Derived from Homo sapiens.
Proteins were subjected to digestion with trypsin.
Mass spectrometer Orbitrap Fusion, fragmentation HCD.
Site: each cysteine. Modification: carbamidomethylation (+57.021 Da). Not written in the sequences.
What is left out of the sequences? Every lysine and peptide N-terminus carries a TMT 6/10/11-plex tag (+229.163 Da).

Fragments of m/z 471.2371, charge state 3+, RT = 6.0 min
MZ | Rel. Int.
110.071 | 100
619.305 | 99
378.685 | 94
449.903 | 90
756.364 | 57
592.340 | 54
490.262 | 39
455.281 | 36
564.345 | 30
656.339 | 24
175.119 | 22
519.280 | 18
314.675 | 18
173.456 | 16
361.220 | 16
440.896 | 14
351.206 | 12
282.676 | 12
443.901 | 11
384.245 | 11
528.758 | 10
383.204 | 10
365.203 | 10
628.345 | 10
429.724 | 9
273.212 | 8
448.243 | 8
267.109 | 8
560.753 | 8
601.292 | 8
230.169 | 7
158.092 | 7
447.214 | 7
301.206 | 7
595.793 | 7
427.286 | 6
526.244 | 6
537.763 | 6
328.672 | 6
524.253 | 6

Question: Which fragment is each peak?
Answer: 110.071 immonium H, 619.305 y5, 378.685 y6++, 449.903 p-CH4SO+++, 756.364 y6, 592.340 b4-CH4SO, 490.262 y4, 455.281 b3-CH4SO, 656.339 b4, 175.119 y1, 519.280 b3, 361.220 y3, 384.245 b2-CH4SO, 628.345 a4, 273.212 a1, 448.243 b2, 267.109 internal-HE, 560.753 b8-H2O++, 601.292 y5-H2O, 230.169 cleaved tag, 158.092 y1-NH3, 447.214 y7++, 301.206 b1, 526.244 b7++, 328.672 b4++

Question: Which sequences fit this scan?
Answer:
  AM(+15.99)AHHEESVR (0.99)

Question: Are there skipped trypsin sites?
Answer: No, none.